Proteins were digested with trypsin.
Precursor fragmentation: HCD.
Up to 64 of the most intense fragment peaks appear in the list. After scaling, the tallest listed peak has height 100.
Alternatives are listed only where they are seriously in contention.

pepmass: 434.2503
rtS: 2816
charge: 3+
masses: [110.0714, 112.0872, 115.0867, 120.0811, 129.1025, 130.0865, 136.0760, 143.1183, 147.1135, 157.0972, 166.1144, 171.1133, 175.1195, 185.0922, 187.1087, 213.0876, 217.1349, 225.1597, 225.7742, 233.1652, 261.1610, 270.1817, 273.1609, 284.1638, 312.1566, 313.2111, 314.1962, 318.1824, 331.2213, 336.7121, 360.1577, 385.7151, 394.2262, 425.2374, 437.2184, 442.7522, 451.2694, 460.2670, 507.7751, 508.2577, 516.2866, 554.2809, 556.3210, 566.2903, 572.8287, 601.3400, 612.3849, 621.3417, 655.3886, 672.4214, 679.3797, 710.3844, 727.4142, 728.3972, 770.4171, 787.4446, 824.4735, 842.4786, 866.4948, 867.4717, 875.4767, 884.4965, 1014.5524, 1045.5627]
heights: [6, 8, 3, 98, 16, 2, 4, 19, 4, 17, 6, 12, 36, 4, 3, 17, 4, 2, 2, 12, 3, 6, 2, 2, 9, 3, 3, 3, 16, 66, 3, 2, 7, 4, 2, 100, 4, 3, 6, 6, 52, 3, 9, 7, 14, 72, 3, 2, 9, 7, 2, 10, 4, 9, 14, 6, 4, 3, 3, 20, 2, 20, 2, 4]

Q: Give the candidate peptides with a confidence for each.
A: VGLFPDVLERR, probability 0.99

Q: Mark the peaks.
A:
  112.0872 immonium R-NH3
  120.0811 immonium F
  129.1025 a2
  143.1183 int(GL-CO)
  157.0972 b2
  166.1144 y2 2+
  171.1133 int(GL)
  175.1195 y1
  185.0922 int(PD-CO)
  213.0876 int(PD)
  233.1652 int(LF-CO)
  261.1610 int(LF)
  270.1817 b3
  312.1566 int(PDV)
  313.2111 y2-H2O
  314.1962 y2-NH3
  318.1824 int(GLF)
  331.2213 y2
  336.7121 y5 2+
  360.1577 int(FPD)
  385.7151 y6-NH3 2+
  394.2262 y6 2+
  425.2374 int(PDVL)
  442.7522 y7 2+
  460.2670 y3
  507.7751 y8-NH3 2+
  516.2866 y8 2+
  554.2809 int(PDVLE)
  556.3210 y4-NH3
  572.8287 y9 2+
  601.3400 y10 2+
  655.3886 y5-NH3
  672.4214 y5
  710.3844 b7-H2O
  728.3972 b7
  770.4171 y6-NH3
  787.4446 y6
  866.4948 y7-H2O
  867.4717 y7-NH3
  884.4965 y7

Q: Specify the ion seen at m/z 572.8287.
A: For m/z 572.8287, the assignment is y9 2+: the last 9 residues (LFPDVLERR), charge 2+.

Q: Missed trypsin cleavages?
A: n = 1; after R10.